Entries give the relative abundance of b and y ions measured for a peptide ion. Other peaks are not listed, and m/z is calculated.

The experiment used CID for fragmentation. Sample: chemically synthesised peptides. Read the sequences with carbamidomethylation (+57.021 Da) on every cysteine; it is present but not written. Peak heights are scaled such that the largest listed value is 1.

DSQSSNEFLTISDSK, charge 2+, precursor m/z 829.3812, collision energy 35
234.145 ; intensité 0.040 [y2]
331.125 ; intensité 0.030 [b3]
349.172 ; intensité 0.100 [y3]
382.213 ; intensité 0.020 [y7++]
418.157 ; intensité 0.150 [b4]
436.204 ; intensité 0.950 [y4]
505.189 ; intensité 0.030 [b5]
549.288 ; intensité 0.400 [y5]
619.232 ; intensité 0.020 [b6]
650.336 ; intensité 1.000 [y6]
728.352 ; intensité 0.390 [y13++]
748.274 ; intensité 0.210 [b7]
763.420 ; intensité 0.460 [y7]
771.868 ; intensité 0.060 [y14++]
895.343 ; intensité 0.160 [b8]
910.488 ; intensité 0.460 [y8]
1008.427 ; intensité 0.410 [b9]
1039.531 ; intensité 0.190 [y9]
1109.475 ; intensité 0.210 [b10]
1153.573 ; intensité 0.260 [y10]
1222.559 ; intensité 0.430 [b11]
1240.606 ; intensité 0.230 [y11]
1309.591 ; intensité 0.150 [b12]
1327.638 ; intensité 0.470 [y12]
1424.618 ; intensité 0.070 [b13]
1511.650 ; intensité 0.030 [b14]

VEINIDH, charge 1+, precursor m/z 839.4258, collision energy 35
271.104 ; intensité 0.270 [y2]
342.202 ; intensité 0.120 [b3]
384.188 ; intensité 0.200 [y3]
456.245 ; intensité 0.850 [b4]
498.231 ; intensité 0.390 [y4]
569.329 ; intensité 0.600 [b5]
611.315 ; intensité 1.000 [y5]
684.356 ; intensité 0.850 [b6]
740.357 ; intensité 0.070 [y6]

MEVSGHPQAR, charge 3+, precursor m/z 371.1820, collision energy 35
187.611 ; intensité 0.020 [y3++]
236.137 ; intensité 0.050 [y4++]
261.090 ; intensité 0.220 [b2]
304.667 ; intensité 0.020 [y5++]
321.139 ; intensité 0.020 [b6++]
333.178 ; intensité 0.030 [y6++]
360.159 ; intensité 0.030 [b3]
376.694 ; intensité 0.020 [y7++]
426.228 ; intensité 1.000 [y8++]
471.267 ; intensité 0.080 [y4]
490.749 ; intensité 0.290 [y9++]

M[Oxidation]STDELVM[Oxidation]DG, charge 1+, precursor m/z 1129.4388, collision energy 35
338.102 ; intensité 0.030 [y3]
437.170 ; intensité 0.100 [y4]
451.149 ; intensité 0.060 [b4]
550.254 ; intensité 0.210 [y5]
580.192 ; intensité 0.060 [b5]
679.297 ; intensité 0.140 [y6]
693.276 ; intensité 0.390 [b6]
792.344 ; intensité 0.820 [b7]
794.324 ; intensité 0.140 [y7]
895.371 ; intensité 0.190 [y8]
939.380 ; intensité 0.530 [b8]
982.403 ; intensité 0.030 [y9]
1054.407 ; intensité 1.000 [b9]

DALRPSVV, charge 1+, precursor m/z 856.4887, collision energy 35
300.155 ; intensité 0.010 [b3]
401.239 ; intensité 0.070 [y4]
456.257 ; intensité 0.190 [b4]
557.341 ; intensité 0.020 [y5]
640.341 ; intensité 0.020 [b6]
670.425 ; intensité 0.030 [y6]
739.410 ; intensité 0.150 [b7]
741.462 ; intensité 1.000 [y7]

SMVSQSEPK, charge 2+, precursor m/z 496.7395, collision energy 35
219.080 ; intensité 0.350 [b2]
244.166 ; intensité 0.160 [y2]
318.148 ; intensité 0.150 [b3]
373.208 ; intensité 0.070 [y3]
387.703 ; intensité 0.150 [y7++]
405.180 ; intensité 0.040 [b4]
453.223 ; intensité 0.030 [y8++]
460.240 ; intensité 0.090 [y4]
533.239 ; intensité 0.040 [b5]
588.299 ; intensité 0.070 [y5]
620.271 ; intensité 0.060 [b6]
675.331 ; intensité 0.560 [y6]
749.313 ; intensité 0.140 [b7]
774.399 ; intensité 1.000 [y7]
846.366 ; intensité 0.010 [b8]

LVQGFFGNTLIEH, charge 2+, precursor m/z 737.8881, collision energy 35
213.160 ; intensité 0.010 [b2]
285.119 ; intensité 0.050 [y2]
341.218 ; intensité 0.120 [b3]
398.240 ; intensité 0.230 [b4]
465.738 ; intensité 0.010 [y8++]
511.287 ; intensité 0.100 [y4]
545.308 ; intensité 0.200 [b5]
612.335 ; intensité 0.100 [y5]
631.812 ; intensité 1.000 [y11++]
681.346 ; intensité 0.120 [y12++]
692.377 ; intensité 0.230 [b6]
726.378 ; intensité 0.090 [y6]
749.398 ; intensité 0.020 [b7]
783.400 ; intensité 0.710 [y7]
863.441 ; intensité 0.040 [b8]
930.468 ; intensité 0.870 [y8]
964.489 ; intensité 0.050 [b9]
1077.536 ; intensité 0.340 [y9]
1134.558 ; intensité 0.650 [y10]
1190.657 ; intensité 0.050 [b11]
1262.616 ; intensité 0.120 [y11]
1319.699 ; intensité 0.040 [b12]

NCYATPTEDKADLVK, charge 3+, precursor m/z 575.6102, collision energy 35
275.081 ; intensité 0.110 [b2]
359.265 ; intensité 0.010 [y3]
394.729 ; intensité 0.010 [y7++]
438.144 ; intensité 0.050 [b3]
509.181 ; intensité 0.020 [b4]
558.301 ; intensité 0.130 [y10++]
608.825 ; intensité 0.090 [y11++]
644.343 ; intensité 0.210 [y12++]
725.875 ; intensité 1.000 [y13++]
805.890 ; intensité 0.020 [y14++]

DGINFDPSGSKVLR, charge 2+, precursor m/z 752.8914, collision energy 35
286.140 ; intensité 0.020 [b3]
288.203 ; intensité 0.010 [y2]
373.730 ; intensité 0.030 [y7++]
387.271 ; intensité 0.030 [y3]
400.183 ; intensité 0.030 [b4]
422.256 ; intensité 0.050 [y8++]
479.769 ; intensité 0.020 [y9++]
515.366 ; intensité 0.020 [y4]
547.251 ; intensité 0.070 [b5]
553.304 ; intensité 0.020 [y10++]
602.398 ; intensité 0.020 [y5]
610.325 ; intensité 0.190 [y11++]
659.420 ; intensité 0.030 [y6]
662.278 ; intensité 0.220 [b6]
666.867 ; intensité 0.040 [y12++]
695.378 ; intensité 0.450 [y13++]
746.452 ; intensité 0.030 [y7]
843.505 ; intensité 1.000 [y8]
958.532 ; intensité 0.230 [y9]
1105.600 ; intensité 0.090 [y10]
1219.643 ; intensité 0.060 [y11]
1330.664 ; intensité 0.020 [b13]

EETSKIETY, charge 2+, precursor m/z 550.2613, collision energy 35
182.081 ; intensité 0.548 [y1]
259.092 ; intensité 0.097 [b2]
283.129 ; intensité 1.000 [y2]
412.171 ; intensité 0.226 [y3]
421.219 ; intensité 0.226 [y7++]
459.724 ; intensité 0.065 [b8++]
525.255 ; intensité 0.194 [y4]
653.350 ; intensité 0.194 [y5]
688.351 ; intensité 0.032 [b6]
740.383 ; intensité 0.194 [y6]
817.394 ; intensité 0.161 [b7]
841.430 ; intensité 0.290 [y7]
918.441 ; intensité 0.161 [b8]

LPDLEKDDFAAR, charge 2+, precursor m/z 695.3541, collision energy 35
211.144 ; intensité 0.020 [b2]
317.193 ; intensité 0.020 [y3]
326.171 ; intensité 0.140 [b3]
347.661 ; intensité 0.020 [y6++]
411.709 ; intensité 0.100 [y7++]
439.255 ; intensité 0.050 [b4]
464.262 ; intensité 0.450 [y4]
476.230 ; intensité 0.020 [y8++]
532.772 ; intensité 0.230 [y9++]
568.298 ; intensité 0.130 [b5]
579.289 ; intensité 0.250 [y5]
590.286 ; intensité 0.430 [y10++]
608.298 ; intensité 0.020 [b11++]
638.812 ; intensité 1.000 [y11++]
811.420 ; intensité 0.070 [b7]
822.410 ; intensité 0.340 [y7]
926.447 ; intensité 0.230 [b8]
951.453 ; intensité 0.230 [y8]
1064.537 ; intensité 0.170 [y9]
1073.515 ; intensité 0.010 [b9]
1144.552 ; intensité 0.030 [b10]
1179.564 ; intensité 0.140 [y10]
1215.589 ; intensité 0.040 [b11]
1276.617 ; intensité 0.010 [y11]